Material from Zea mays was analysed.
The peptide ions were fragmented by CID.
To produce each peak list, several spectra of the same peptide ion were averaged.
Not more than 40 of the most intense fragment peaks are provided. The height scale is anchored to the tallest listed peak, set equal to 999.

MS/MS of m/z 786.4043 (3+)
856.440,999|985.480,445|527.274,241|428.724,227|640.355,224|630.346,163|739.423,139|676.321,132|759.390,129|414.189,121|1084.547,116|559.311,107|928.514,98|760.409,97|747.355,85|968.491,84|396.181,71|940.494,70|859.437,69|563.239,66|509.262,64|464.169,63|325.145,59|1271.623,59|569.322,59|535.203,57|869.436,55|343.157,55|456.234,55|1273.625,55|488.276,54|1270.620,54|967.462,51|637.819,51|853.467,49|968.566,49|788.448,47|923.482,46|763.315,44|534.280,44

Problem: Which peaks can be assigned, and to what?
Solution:
325.145,b4-H2O+
343.157,b4+
396.181,b5-H2O+
414.189,b5+
428.724,y8++
464.169,internal NSFD
488.276,y4+
509.262,b6-H2O+
527.274,b6+
559.311,y5+
630.346,y6+
640.355,b7+
739.423,b8+
759.390,y7+
853.467,b9+
856.440,y8+
940.494,b10+
967.462,y9-H2O+
985.480,y9+
1084.547,y10+
1270.620,y12+
1271.623,y12+ M+1
1273.625,b13+

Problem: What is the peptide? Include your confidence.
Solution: EAAAAILVNSFDAVEPEAAEALR
Estimated confidence: 0.99

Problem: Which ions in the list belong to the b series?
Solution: b4, b5, b6, b7, b8, b9, b10 and b13.

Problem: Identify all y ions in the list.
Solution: y4, y5, y6, y7, y8, y9, y10 and y12.

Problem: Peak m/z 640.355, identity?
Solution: The annotation at m/z 640.355 is b7+, which stands for the first 7 residues (EAAAAIL), charge 1+.